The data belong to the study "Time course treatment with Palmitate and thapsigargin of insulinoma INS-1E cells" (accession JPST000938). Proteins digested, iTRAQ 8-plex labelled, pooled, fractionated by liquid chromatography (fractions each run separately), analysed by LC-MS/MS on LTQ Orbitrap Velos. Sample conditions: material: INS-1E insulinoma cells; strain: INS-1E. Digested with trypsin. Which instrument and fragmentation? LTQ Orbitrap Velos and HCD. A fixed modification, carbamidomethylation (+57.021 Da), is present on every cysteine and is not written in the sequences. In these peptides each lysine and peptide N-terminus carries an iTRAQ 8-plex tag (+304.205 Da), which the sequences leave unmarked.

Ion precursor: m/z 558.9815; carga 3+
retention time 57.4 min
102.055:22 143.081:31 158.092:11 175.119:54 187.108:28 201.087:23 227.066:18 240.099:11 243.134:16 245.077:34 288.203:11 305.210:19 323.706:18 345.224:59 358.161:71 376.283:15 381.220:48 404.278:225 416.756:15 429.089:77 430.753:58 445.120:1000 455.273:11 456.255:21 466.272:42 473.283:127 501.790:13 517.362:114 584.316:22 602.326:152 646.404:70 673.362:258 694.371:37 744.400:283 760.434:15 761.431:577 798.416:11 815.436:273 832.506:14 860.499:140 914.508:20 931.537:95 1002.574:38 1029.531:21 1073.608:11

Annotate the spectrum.
y1	175.12
y2	288.20
y3	345.22
y4	473.28
y5	602.33
y6	673.36
y7	744.40
y8	815.44
y9	914.51
y10	1029.53
b1	404.28
b2	517.36
b3	646.40
b4	761.43
b5	860.50
b6	931.54
b7	1002.57
b8	1073.61
y1-NH3	158.09
y4-H2O	455.27
y4-NH3	456.26
y5-H2O	584.32
y8-NH3	798.42
a1	376.28
a5	832.51
int(AA)	143.08
int(AE)	201.09
int(ED-H2O)	227.07
int(LE)	243.13
int(ED)	245.08
int(LED)	358.16
E immonium	102.06
cleaved tag	305.21

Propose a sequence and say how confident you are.
VLEDVAAAEQGLR, probability 0.99

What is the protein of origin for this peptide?
Death-associated protein kinase 3 (Dapk3, O88764, Rattus norvegicus), residues 323 to 335.

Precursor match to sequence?
The theoretical value, m/z 558.9824, yields a relative error of -1.7 ppm.

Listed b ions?
b1, b2, b3, b4, b5, b6, b7 and b8.

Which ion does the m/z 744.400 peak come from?
Ion: y7. m/z: 744.400. Corresponds to the last 7 residues (AAEQGLR), charge 1+.